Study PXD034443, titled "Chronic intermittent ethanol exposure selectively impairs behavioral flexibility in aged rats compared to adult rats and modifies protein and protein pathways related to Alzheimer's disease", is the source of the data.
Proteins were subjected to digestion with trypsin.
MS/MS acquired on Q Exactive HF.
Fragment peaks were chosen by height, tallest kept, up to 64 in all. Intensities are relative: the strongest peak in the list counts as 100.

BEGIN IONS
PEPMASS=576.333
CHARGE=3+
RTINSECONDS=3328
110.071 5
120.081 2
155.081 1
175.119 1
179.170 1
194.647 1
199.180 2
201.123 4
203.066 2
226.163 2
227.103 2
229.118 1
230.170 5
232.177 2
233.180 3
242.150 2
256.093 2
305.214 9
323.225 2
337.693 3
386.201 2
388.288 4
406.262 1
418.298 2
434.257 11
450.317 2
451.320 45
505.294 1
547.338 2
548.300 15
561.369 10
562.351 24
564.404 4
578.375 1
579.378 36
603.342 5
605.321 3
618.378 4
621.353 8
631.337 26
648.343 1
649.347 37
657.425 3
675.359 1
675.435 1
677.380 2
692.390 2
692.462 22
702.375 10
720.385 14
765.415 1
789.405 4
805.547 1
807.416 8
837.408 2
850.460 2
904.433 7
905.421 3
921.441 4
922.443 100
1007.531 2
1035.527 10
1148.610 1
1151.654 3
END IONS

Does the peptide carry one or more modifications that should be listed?
Yes, the peptide carries a TMTpro tag on the N-terminus and a TMTpro tag on K10.

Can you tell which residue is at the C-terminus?
Lysine (K)

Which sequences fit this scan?
1. [TMTpro]-ENTASDILQK[TMTpro]: secure, 99%

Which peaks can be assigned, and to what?
* 451.320 = y1
* 226.163 = y1++
* 579.378 = y2
* 692.462 = y3
* 805.547 = y4
* 434.257 = b1
* 548.300 = b2
* 649.347 = b3
* 720.385 = b4
* 807.416 = b5
* 922.443 = b6
* 1035.527 = b7
* 1148.610 = b8
* 561.369 = y2-H2O
* 562.351 = y2-NH3
* 675.435 = y3-NH3
* 631.337 = b3-H2O
* 702.375 = b4-H2O
* 789.405 = b5-H2O
* 904.433 = b6-H2O
* 905.421 = b6-NH3
* 406.262 = a1
* 621.353 = a3
* 692.390 = a4
* 1007.531 = a7
* 201.123 = internal DI-CO
* 203.066 = internal SD
* 229.118 = internal DI
* 242.150 = internal LQ
* 305.214 = tag ion

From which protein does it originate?
DnaJ homolog subfamily C member 11 (Dnajc11, A6IUF7), residues 425 to 434.